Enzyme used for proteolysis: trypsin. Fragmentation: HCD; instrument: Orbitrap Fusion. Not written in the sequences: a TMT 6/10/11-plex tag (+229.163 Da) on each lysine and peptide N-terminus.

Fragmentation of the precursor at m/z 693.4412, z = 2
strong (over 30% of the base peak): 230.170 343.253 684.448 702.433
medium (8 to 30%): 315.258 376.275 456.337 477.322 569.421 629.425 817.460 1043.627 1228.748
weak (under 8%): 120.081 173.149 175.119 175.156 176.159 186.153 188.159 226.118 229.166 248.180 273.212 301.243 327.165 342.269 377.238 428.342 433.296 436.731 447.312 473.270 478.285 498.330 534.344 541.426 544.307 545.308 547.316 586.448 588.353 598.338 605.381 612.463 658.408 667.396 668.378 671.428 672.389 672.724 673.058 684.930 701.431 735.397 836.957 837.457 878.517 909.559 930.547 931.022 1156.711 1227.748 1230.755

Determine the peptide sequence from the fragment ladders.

The neutral mass is 1384.868 Da for the 2+ precursor at m/z 693.4412.

Stepping through the y ions from the C-terminus, beginning from water plus a proton (19.018):
y1 376.275: +357.257 = K(+229.16)
y2 477.322: +101.047 = T
y3 605.381: +128.059 = Q
y4 702.433: +97.052 = P
y5 817.460: +115.027 = D
y6 930.547: +113.087 = L/I
y7 1043.627: +113.080 = L/I
From: last y ion; to: whole peptide (MH+); difference: 342.25 = L/I with the terminal +229.16

Start at 1.007 (a proton) and follow the b series from the N-terminus:
b1 343.253: +342.246 = L/I with the terminal +229.16
b2 456.337: +113.084 = L/I
b3 569.421: +113.084 = L/I
b4 684.448: +115.027 = D
b6 909.559: +225.111 = a gap that could be P + Q
Delta (MH+ - H2O - last b): 458.31 = a gap that could be K(+229.16) + T

It matches ILIDPQTK, which is 1384.870 Da by calculation. Telling L from I takes more than these masses.

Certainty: high
Ion assignments: [(226.118, "int(PQ)"), (230.170, "tag ion"), (315.258, "a1"), (327.165, "int(PQT)"), (343.253, "b1"), (376.275, "y1"), (428.342, "a2"), (456.337, "b2"), (477.322, "y2"), (541.426, "a3"), (569.421, "b3"), (588.353, "y3-17"), (605.381, "y3"), (684.448, "b4"), (684.930, "precursor-17(2+)"), (702.433, "y4"), (817.460, "y5"), (909.559, "b6"), (930.547, "y6"), (1043.627, "y7")]